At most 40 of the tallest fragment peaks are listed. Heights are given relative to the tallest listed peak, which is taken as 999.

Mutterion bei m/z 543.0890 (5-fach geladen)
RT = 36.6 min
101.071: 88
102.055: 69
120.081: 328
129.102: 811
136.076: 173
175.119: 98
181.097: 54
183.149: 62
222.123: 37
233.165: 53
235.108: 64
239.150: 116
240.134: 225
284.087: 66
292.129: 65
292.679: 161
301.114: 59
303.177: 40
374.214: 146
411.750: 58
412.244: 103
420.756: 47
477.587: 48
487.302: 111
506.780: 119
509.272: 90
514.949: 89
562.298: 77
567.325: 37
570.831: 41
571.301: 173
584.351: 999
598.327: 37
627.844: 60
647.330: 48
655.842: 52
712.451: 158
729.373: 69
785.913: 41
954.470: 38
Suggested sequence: KYQKGFSDKLDFLEGDQKPLAQR (confidence 98%)
PTMs: none; Formula: C122H191N33O37; Error: +0.3 ppm; Matched intensity: 66%; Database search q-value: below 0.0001; Protein match: Probable rRNA-processing protein EBP2 (EBNA1BP2, Q99848); Measured neutral mass: 2710.409 Da
Labelled peaks: immonium Q = 101.071; immonium E = 102.055; immonium F = 120.081; immonium Y = 136.076; y1 = 175.119; int. FS = 235.108; int. YQ = 292.129; y5^2 = 292.679; int. GDQ = 301.114; y2 = 303.177; y3 = 374.214; y7-17^2 = 412.244; y7^2 = 420.756; y4 = 487.302; y9^2 = 506.780; y10-18^2 = 562.298; y5-17 = 567.325; y10^2 = 571.301; y5 = 584.351; b10^2 = 598.327; y11^2 = 627.844; b11-17^2 = 647.330; b11^2 = 655.842; y6 = 712.451; b12^2 = 729.373; b13^2 = 785.913; b8 = 954.470

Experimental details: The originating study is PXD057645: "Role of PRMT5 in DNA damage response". organism=Homo sapiens. Digested with trypsin. Fragmentation by HCD; spectra measured on Orbitrap Exploris 240.